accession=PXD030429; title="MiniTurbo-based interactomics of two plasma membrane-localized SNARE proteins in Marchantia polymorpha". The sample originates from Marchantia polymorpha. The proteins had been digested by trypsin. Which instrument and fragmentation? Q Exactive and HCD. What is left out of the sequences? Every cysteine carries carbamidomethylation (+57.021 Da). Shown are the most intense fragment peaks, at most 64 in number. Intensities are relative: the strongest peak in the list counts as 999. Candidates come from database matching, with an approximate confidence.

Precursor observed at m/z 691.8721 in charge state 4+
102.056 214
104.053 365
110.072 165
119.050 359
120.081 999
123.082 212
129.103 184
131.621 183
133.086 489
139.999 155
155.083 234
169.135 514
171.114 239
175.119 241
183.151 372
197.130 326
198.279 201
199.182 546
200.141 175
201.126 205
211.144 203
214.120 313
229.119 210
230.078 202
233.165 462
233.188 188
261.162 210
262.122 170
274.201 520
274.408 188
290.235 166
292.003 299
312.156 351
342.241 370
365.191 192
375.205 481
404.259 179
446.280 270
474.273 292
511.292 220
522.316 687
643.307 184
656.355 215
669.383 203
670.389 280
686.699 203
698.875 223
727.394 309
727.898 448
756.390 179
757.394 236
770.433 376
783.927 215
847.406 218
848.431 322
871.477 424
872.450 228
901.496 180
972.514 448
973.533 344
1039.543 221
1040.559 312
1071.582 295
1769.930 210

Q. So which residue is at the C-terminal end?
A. It is arginine (R).

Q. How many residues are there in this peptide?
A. It contains 25 residues.

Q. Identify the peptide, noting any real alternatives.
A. IFNVLGEPVDNLGPVEVTTTFPIHR
Probability: 99%
Other candidates: -

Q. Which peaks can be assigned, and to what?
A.
  175.119 y1
  522.316 y4
  669.383 y5
  770.433 y6
  871.477 y7
  972.514 y8
  1071.582 y9
  698.875 y12++
  727.394 y13++
  783.927 y14++
  261.162 b2
  375.205 b3
  474.273 b4
  756.390 b7-NH3
  233.165 a2
  446.280 a4
  312.156 int(PVD)
  102.056 imm E
  110.072 imm H
  120.081 imm F
  727.898 y13++ isotope